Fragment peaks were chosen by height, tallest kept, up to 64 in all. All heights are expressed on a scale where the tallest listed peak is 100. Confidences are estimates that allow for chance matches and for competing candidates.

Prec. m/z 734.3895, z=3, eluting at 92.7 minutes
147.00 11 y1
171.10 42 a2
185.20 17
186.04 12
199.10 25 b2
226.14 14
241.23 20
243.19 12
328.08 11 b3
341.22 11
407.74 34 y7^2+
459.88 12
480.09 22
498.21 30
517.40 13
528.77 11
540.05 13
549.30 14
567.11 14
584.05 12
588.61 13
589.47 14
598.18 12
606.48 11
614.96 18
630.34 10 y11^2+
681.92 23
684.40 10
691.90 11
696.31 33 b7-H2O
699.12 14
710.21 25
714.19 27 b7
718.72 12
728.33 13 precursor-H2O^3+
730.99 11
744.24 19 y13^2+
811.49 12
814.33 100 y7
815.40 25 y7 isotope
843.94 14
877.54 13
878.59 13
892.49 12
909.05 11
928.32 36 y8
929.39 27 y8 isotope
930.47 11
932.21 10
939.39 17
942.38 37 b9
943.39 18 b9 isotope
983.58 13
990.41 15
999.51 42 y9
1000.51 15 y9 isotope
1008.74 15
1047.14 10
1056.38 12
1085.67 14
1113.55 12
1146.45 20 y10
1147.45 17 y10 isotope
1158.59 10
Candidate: VVEEGSLIDIFANPQNNITK
Match probability: 99%
Molecular formula: C97H157N25O33
Monoisotopic mass: 2200.1376 Da
Precursor mass error: +4.1 ppm
Explained intensity: 48%
Backbone bonds with an ion: 9 of 19
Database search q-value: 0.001
Protein's organism: Filifactor alocis
Precursor neutral mass: 2200.147 Da

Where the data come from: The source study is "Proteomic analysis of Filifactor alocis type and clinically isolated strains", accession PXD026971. Sample origin: Filifactor alocis. Sample details: material: cells; medium: fastidious anaerobe agar; time: 3 days; extract: tryptic digest (PreOmics iST). Proteins were digested with trypsin. Instrument used: Orbitrap Fusion. Fragmentation used: HCD. Fragments were measured at unit resolution, so match them within 0.5 m/z.